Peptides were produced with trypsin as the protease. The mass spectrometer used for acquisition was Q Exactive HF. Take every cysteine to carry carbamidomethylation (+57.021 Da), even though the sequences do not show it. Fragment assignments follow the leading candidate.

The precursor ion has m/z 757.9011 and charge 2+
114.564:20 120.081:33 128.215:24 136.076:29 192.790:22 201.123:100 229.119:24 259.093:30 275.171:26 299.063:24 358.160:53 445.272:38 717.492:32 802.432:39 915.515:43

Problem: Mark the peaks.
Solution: 275.171 (y3 +AGK), 445.272 (y4 +K[Acetyl]), 802.432 (y7 +DEL), 915.515 (y8 +I), 229.119 (b2 +DI), 358.160 (b3 +E), 201.123 (a2), 259.093 (int(EE))

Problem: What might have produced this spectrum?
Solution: DIEEIIDELK[Acetyl]AGK
Posterior probability: 98%

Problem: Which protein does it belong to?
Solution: NADH dehydrogenase [ubiquinone] flavoprotein 2, mitochondrial (NDUFV2, P19404), residues 200 to 212.

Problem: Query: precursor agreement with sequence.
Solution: Calculated m/z 757.9011 implies an error of +0.1 ppm.

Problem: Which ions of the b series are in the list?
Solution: b2 and b3.